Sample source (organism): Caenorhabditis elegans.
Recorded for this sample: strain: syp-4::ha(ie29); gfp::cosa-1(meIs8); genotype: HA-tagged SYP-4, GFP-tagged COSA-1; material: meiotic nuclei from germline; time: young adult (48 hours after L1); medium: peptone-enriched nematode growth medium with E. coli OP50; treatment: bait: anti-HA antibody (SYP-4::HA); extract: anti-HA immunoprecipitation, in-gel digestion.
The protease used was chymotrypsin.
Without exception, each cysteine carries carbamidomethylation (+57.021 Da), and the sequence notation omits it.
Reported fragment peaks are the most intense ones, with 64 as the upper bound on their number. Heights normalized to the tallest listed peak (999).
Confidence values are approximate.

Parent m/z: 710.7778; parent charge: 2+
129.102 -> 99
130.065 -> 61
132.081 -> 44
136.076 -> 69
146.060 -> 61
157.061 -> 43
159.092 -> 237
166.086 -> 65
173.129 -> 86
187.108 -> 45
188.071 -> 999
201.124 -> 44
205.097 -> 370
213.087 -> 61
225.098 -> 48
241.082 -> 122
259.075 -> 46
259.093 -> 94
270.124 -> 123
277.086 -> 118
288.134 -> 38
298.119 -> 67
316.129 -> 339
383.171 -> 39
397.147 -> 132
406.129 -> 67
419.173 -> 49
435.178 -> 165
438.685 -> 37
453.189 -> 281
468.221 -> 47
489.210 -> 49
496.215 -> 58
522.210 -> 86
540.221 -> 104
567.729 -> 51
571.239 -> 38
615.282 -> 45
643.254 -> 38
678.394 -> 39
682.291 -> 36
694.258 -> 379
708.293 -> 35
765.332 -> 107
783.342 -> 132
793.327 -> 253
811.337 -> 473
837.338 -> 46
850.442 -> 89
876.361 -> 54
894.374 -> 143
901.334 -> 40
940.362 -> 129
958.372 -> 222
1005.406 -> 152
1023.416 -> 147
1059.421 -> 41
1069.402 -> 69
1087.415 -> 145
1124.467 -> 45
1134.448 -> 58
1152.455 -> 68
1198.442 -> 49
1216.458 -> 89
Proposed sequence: EWHSGDVM[Oxidation]EEW (very strong)
Mods: oxidation on M8; Calculated mass: 1419.5401 Da; Explained intensity: 61%; Taxon: Caenorhabditis elegans; Order not shown by the fragments: E1-W2, G5-V7
Annotated peaks:
129.102 -> 99 ?
130.065 -> 61 ?
132.081 -> 44 ?
136.076 -> 69 ?
146.060 -> 61 ?
157.061 -> 43 ?
159.092 -> 237 imm(W)
166.086 -> 65 ?
173.129 -> 86 ?
187.108 -> 45 ?
188.071 -> 999 ?
201.124 -> 44 ?
205.097 -> 370 y1
213.087 -> 61 ?
225.098 -> 48 internal HS
241.082 -> 122 internal EE-18
259.075 -> 46 internal M[Oxidation]E-18
259.093 -> 94 internal EE
270.124 -> 123 ?
277.086 -> 118 internal M[Oxidation]E
288.134 -> 38 a2
298.119 -> 67 b2-18
316.129 -> 339 b2
383.171 -> 39 ?
397.147 -> 132 internal HSGD
406.129 -> 67 internal M[Oxidation]EE
419.173 -> 49 ?
435.178 -> 165 b3-18
438.685 -> 37 ?
453.189 -> 281 b3
468.221 -> 47 ?
489.210 -> 49 ?
496.215 -> 58 ?
522.210 -> 86 b4-18
540.221 -> 104 b4
567.729 -> 51 ?
571.239 -> 38 ?
615.282 -> 45 ?
643.254 -> 38 ?
678.394 -> 39 ?
682.291 -> 36 ?
694.258 -> 379 b6-18
708.293 -> 35 ?
765.332 -> 107 ?
783.342 -> 132 a7
793.327 -> 253 b7-18
811.337 -> 473 b7
837.338 -> 46 ?
850.442 -> 89 ?
876.361 -> 54 ?
894.374 -> 143 b8-64
901.334 -> 40 ?
940.362 -> 129 b8-18
958.372 -> 222 b8
1005.406 -> 152 ?
1023.416 -> 147 b9-64
1059.421 -> 41 a9
1069.402 -> 69 b9-18
1087.415 -> 145 b9
1124.467 -> 45 ?
1134.448 -> 58 ?
1152.455 -> 68 b10-64
1198.442 -> 49 b10-18
1216.458 -> 89 b10